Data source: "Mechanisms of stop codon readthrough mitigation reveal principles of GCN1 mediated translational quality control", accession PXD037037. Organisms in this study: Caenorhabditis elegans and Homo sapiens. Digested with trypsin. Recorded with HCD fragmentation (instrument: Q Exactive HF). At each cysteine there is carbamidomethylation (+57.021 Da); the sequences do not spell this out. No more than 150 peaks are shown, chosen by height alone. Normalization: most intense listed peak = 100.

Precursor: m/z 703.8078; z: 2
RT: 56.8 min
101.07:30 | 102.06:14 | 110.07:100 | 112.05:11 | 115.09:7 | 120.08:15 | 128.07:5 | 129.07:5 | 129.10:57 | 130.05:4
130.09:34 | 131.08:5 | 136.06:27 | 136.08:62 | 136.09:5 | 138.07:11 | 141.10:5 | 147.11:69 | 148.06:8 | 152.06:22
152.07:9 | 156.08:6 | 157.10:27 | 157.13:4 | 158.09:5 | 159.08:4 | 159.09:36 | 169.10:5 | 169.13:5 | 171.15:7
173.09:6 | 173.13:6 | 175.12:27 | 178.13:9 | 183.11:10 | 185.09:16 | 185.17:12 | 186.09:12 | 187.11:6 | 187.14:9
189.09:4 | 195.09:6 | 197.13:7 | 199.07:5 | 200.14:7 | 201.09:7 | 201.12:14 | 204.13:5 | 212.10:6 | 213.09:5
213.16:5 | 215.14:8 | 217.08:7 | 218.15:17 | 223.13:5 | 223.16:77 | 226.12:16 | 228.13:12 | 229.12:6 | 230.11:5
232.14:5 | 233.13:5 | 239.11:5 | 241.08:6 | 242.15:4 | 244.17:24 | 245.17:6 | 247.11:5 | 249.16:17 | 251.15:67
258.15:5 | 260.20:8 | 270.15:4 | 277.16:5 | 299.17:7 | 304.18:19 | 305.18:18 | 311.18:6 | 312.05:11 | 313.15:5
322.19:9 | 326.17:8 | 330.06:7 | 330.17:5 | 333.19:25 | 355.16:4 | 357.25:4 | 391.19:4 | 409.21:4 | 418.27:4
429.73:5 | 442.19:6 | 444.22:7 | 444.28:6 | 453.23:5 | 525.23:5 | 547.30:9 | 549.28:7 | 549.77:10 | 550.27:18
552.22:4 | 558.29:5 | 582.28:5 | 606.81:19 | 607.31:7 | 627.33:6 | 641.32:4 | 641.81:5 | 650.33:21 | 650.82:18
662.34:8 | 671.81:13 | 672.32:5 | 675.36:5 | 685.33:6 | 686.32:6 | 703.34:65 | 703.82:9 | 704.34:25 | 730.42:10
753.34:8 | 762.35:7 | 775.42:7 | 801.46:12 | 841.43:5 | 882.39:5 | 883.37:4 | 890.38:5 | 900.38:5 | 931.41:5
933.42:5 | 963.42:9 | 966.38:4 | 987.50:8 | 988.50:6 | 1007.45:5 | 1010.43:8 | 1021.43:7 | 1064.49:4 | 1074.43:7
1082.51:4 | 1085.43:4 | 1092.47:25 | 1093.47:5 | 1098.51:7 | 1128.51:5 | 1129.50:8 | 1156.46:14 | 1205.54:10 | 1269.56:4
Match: HLAM(ox)EMSEEWK
Confidence: 0.50
Runners-up: HLAMEM(ox)SEEWK (0.40)
Localization is not certain.
Protein match: 26S proteasome non-ATPase regulatory subunit 2 (rpn-1, Q9GZH5)
Residues: 149-159
Taxon: Caenorhabditis elegans
Measured neutral mass: 1405.601 Da
Matched peaks (best match):
- imm. H, 110.07
- a(2), 223.16
- y(1), 147.11
- b(2), 251.15
- y(1)-H2O, 129.10
- imm. W, 159.09
- y(1)-NH3, 130.09
- y(9)-CH4SO, 1092.47
- y(2), 333.19
- b(3)-H2O, 304.18
- y(9), 1156.46
- imm. E, 102.06
- prec-CH4SO^2+, 671.81
- y(10)-CH4SO, 1205.54
- b(3), 322.19
- b(9)-CH4SO, 1010.43
- b(9), 1074.43
- y(3)-H2O, 444.22
- y(8)-CH4SO, 1021.43
- prec-CH4SO^2+ 13C, 672.32
- y(9)-CH4SO 13C, 1093.47
- y(10), 1269.56
- y(8), 1085.43